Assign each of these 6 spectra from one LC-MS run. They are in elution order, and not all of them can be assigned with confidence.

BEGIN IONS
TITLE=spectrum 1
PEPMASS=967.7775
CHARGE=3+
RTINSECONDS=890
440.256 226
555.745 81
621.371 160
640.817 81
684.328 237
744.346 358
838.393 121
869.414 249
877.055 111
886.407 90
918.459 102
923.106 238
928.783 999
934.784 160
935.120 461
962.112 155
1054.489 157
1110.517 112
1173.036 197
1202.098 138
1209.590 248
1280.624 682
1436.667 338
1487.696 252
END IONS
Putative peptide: GEAAAERPGEAAVASS[Phospho]PSKANGQEN[Deamidated]GHVK selected as M+1 (fairly high, 85%)
Annotation:
  440.256 y(4)
  684.328 y(6) +EN[Deamidated]
  869.414 y(8) +GQ
  1054.489 y(10) +AN
  1110.517 b(12)
  1209.590 b(13) +V
  1280.624 b(14) +A
  640.817 b(14)^2
  1202.098 y(24)-H3PO4^2
  1436.667 b(16)-H3PO4
  934.784 precursor-H3PO4^3
  935.120 precursor-H3PO4^3 13C

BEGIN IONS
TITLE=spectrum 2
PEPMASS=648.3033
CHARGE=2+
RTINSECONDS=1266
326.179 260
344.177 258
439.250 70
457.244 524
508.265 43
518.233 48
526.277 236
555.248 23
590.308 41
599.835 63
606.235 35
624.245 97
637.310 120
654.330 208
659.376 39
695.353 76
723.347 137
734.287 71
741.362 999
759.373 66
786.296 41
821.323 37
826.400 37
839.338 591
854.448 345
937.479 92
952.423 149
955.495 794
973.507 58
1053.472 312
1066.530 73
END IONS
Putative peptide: LETLSQS[Phospho]PQGR (high, 99%)
Precursor error: +0.2 ppm
Annotation:
  457.244 y(4)
  624.245 y(5) +S[Phospho]
  952.423 y(8) +LSQ
  1053.472 y(9) +T
  344.177 b(3) +LET
  839.338 b(7)
  606.235 y(5)-H2O
  654.330 y(6)-H3PO4
  734.287 y(6)-H2O
  741.362 y(7)-H3PO4
  821.323 y(7)-H2O
  854.448 y(8)-H3PO4
  955.495 y(9)-H3PO4
  518.233 y(9)-H2O^2
  439.250 b(4)-H2O
  526.277 b(5)-H2O

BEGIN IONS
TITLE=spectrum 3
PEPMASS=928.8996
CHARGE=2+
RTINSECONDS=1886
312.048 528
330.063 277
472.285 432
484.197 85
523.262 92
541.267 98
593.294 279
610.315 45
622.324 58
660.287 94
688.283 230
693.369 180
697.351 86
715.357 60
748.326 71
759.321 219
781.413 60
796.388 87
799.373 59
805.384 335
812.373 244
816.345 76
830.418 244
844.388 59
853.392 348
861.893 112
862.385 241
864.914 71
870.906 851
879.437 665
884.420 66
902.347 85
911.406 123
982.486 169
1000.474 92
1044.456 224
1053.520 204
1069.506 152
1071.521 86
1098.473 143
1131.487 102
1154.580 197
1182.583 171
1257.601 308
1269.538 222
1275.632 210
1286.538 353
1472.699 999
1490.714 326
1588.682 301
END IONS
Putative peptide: MHGGTGFAGIDSSS[Phospho]PEVK (medium, 80%); alternatively MHGGTGFAGIDSS[Phospho]SPEVK (very low, 10%)
These differ only in where the modification sits.
Annotation, assuming the first:
  1098.473 y(10)
  1588.682 y(16)
  484.197 b(5)
  688.283 b(7) +GF
  759.321 b(8) +A
  816.345 b(9) +G
  1044.456 b(11) +ID
  1131.487 b(12) +S
  715.357 y(7)-H3PO4
  1071.521 y(11)-H3PO4
  1275.632 y(13)-H3PO4
  1490.714 y(16)-H3PO4
  911.406 b(10)-H2O
  660.287 a(7)

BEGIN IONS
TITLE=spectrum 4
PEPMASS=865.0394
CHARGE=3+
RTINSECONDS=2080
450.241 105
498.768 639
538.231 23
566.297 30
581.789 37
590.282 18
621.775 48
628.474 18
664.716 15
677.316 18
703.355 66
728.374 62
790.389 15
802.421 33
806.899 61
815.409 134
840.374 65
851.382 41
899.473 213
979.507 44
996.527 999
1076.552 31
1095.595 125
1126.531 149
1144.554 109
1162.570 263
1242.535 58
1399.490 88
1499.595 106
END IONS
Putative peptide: NEDS[Phospho]DEDEEKGAVVPPVHDIYR (fairly high, 90%)
Precursor error: -2.1 ppm
Annotation:
  566.297 y(4)
  703.355 y(5) +H
  802.421 y(6) +V
  899.473 y(7) +P
  450.241 y(7)^2
  996.527 y(8) +P
  498.768 y(8)^2
  1095.595 y(9) +V
  664.716 b(11)^2
  979.507 y(8)-NH3
  1126.531 y(20)-H3PO4^2

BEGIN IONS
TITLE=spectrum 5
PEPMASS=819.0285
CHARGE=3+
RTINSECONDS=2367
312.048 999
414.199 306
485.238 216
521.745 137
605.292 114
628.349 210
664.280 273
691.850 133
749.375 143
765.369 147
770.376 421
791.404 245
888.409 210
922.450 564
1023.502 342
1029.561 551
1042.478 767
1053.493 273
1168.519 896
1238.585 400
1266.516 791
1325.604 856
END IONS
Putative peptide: KDLY[Phospho]AN[Deamidated]NVMSGGTTMYPGIADR (very low, 30%); alternatively KDLY[Phospho]ANN[Deamidated]VMSGGTTMYPGIADR (very low, 30%); alternatively KDLY[Phospho]ANNVMSGGTTMYPGIADR selected as M+1 (very low, 25%)
The 1 Da shift has two readings: isotope or deamidation.
Annotation, assuming the first:
  628.349 y(6)
  791.404 y(7) +Y
  922.450 y(8) +M
  1023.502 y(9) +T
  1238.585 y(12) +GGT
  1325.604 y(13) +S

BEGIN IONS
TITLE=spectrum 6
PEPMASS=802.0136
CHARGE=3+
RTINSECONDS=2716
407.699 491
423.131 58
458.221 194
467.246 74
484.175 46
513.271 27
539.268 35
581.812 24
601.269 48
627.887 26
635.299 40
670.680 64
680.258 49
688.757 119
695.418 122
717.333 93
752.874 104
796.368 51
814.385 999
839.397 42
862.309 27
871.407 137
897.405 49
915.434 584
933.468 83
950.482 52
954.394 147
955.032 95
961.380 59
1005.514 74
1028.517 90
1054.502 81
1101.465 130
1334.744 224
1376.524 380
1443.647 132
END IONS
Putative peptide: C[Carbamidomethyl]DFGSASHVADNDITPY[Phospho]LVSR (fairly high, 90%)
Precursor error: -0.5 ppm
Annotation:
  717.333 y(5)
  814.385 y(6) +P
  407.699 y(6)^2
  915.434 y(7) +T
  458.221 y(7)^2
  1028.517 y(8) +I
  1443.647 y(12)
  423.131 b(3) +C[Carbamidomethyl]DF
  862.309 b(8)
  961.380 b(9) +V
  1376.524 b(13)
  688.757 b(13)^2
  796.368 y(6)-H2O
  680.258 b(13)-NH3^2

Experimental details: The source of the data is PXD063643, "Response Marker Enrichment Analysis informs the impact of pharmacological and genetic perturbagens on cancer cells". The sample was prepared from Homo sapiens. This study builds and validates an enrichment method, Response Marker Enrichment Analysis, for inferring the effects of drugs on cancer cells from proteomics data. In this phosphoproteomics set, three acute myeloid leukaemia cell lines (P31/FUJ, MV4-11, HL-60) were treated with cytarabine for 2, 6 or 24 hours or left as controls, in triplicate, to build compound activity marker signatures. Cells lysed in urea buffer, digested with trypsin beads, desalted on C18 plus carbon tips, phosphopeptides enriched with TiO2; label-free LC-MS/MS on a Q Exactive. Sample conditions: strain: P31/FUJ; material: acute myeloid leukaemia cell line cells; health: acute myeloid leukaemia; treatment: cytarabine; dose: 2 µM; time: 2 h; extract: phosphopeptide enrichment (TiO2). Proteins were digested with trypsin. Analysis was carried out on Q Exactive.